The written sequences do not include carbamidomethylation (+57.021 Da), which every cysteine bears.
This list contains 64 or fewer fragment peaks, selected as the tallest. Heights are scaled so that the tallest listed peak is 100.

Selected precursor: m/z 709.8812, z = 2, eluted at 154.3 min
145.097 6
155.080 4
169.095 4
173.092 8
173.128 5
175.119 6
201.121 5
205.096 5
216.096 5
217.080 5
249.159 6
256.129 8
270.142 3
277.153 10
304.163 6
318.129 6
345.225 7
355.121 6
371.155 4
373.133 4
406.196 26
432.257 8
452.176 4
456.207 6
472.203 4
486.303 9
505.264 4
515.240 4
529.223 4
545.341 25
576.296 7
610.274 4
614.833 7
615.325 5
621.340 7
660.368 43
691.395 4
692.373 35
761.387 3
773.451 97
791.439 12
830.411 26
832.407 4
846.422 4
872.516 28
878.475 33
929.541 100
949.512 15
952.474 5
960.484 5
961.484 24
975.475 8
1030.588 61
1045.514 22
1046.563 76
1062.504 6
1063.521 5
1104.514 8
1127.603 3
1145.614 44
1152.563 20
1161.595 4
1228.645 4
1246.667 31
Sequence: ATTDTGVIDLSGIR
Assignment confidence: 0.99
Elemental formula: C59H103N17O23; Calculated mass: 1417.7413 Da; Precursor error: +4.6 ppm; Share of listed intensity explained: 54%; Cleavages seen: 11 of 13; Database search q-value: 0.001
Assignments:
m/z 145.097: a2
m/z 155.080: b2-H2O
m/z 173.092: b2
m/z 173.128: int LS-CO
m/z 175.119: y1
m/z 201.121: int LS
m/z 217.080: int TD
m/z 256.129: b3-H2O
m/z 318.129: int TTD
m/z 345.225: y3
m/z 371.155: b4-H2O
m/z 432.257: y4
m/z 472.203: b5-H2O
m/z 529.223: b6-H2O
m/z 545.341: y5
m/z 614.833: y12-H2O++
m/z 615.325: y12-NH3++
m/z 660.368: y6
m/z 773.451: y7
m/z 872.516: y8
m/z 929.541: y9
m/z 1030.588: y10
m/z 1127.603: y11-H2O
m/z 1145.614: y11
m/z 1228.645: y12-H2O
m/z 1246.667: y12

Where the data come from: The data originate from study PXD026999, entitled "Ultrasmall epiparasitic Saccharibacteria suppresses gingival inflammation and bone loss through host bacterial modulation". The biological source of the sample is Schaalia odontolytica. Recorded for this sample: material: cell wall; medium: brain heart infusion (BHI) broth; time: 24 h growth; extract: mutanolysin-released cell wall proteins. Cleaved with trypsin. Acquisition instrument: Orbitrap Fusion.